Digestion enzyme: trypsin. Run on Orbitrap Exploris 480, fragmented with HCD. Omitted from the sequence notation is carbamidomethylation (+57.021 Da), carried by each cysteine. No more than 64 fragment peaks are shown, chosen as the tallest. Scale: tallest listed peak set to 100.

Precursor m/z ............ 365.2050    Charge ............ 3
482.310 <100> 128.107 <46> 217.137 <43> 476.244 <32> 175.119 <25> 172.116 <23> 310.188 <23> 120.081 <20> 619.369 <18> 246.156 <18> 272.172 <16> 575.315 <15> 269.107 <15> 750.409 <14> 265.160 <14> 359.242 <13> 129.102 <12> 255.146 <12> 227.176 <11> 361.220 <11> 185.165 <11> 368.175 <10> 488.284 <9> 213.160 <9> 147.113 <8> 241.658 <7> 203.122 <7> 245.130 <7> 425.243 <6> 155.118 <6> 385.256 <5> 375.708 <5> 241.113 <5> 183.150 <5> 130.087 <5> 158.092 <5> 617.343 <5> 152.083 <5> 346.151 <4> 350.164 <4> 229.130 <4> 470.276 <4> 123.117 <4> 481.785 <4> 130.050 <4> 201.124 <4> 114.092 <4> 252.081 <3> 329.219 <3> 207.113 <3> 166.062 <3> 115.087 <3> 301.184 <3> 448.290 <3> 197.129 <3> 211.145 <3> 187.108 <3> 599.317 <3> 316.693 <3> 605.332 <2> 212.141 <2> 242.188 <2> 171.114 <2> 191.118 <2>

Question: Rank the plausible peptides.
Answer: MIVMHPLPR (very strong)

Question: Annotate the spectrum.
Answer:
| m/z | ion |
|---|---|
| 482.310 | y4 |
| 217.137 | a2 |
| 175.119 | y1 |
| 310.188 | y5++ |
| 619.369 | y5 |
| 272.172 | y2 |
| 269.107 | int. MH |
| 750.409 | y6 |
| 255.146 | y2-NH3 |
| 185.165 | int. IV-CO |
| 368.175 | int. VMH |
| 213.160 | int. IV |
| 241.658 | y4++ |
| 245.130 | b2 |
| 425.243 | y7++ |
| 385.256 | y3 |
| 375.708 | y6++ |
| 241.113 | int. MH-CO |
| 183.150 | int. PL-CO |
| 158.092 | y1-NH3 |
| 481.785 | y8++ |
| 211.145 | int. PL |

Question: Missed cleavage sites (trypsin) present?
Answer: Missed sites: 0.